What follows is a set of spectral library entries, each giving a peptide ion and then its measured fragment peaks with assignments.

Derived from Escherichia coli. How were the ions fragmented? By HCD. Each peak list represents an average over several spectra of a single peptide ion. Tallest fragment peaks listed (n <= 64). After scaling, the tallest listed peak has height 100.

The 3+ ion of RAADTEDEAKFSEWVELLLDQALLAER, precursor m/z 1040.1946
mz 1028.581 abund 100 = y9
mz 1383.796 abund 77 = y12
mz 915.496 abund 75 = y8
mz 1141.667 abund 73 = y10
mz 959.410 abund 57 = b9
mz 1254.756 abund 44 = y11
mz 1482.866 abund 39 = y13
mz 800.469 abund 37 = y7
mz 244.167 abund 37
mz 989.471 abund 34 = b17²⁺
mz 976.443 abund 27
mz 888.373 abund 27 = b8
mz 932.929 abund 24 = b16²⁺
mz 759.330 abund 23 = b7
mz 1046.013 abund 23 = b18²⁺
mz 1087.509 abund 22 = b10
mz 414.213 abund 22 = b4
mz 1668.944 abund 21 = y14
mz 375.203 abund 21 = y3
mz 868.404 abund 20 = b15²⁺
mz 1034.551 abund 19
mz 429.216 abund 18
mz 601.373 abund 18 = y5
mz 488.289 abund 18 = y4
mz 1252.656 abund 16
mz 804.874 abund 16
mz 672.412 abund 16 = y6
mz 854.406 abund 14
mz 316.132 abund 14 = internal EW
mz 818.871 abund 13 = b14²⁺
mz 975.474 abund 12
mz 1885.035 abund 11 = y16
mz 1251.647 abund 11
mz 644.304 abund 11 = b6
mz 1450.660 abund 11 = b13
mz 725.831 abund 11 = b13²⁺
mz 617.793 abund 11 = b11²⁺
mz 1835.960 abund 10
mz 1203.586 abund 10
mz 1160.076 abund 10 = b20²⁺
mz 1478.752 abund 10
mz 827.468 abund 10
mz 1234.589 abund 10 = b11
mz 1328.774 abund 10
mz 304.164 abund 9 = y2
mz 1102.559 abund 9 = b19²⁺
mz 608.788 abund 8 = b11-H2O²⁺
mz 357.180 abund 8 = internal LDQ
mz 1034.853 abund 8
mz 594.330 abund 8
mz 878.421 abund 8
mz 925.454 abund 8
mz 592.281 abund 7
mz 1032.014 abund 7
mz 1487.843 abund 7
mz 661.310 abund 7 = b12²⁺
mz 980.466 abund 7 = b17-H2O²⁺
mz 859.403 abund 7 = b15-H2O²⁺
mz 228.136 abund 7
mz 1316.666 abund 7
mz 931.419 abund 7 = a9
mz 1365.782 abund 7 = y12-H2O
mz 1797.990 abund 7 = y15
mz 2032.091 abund 7 = y17
Estimated confidence: 99%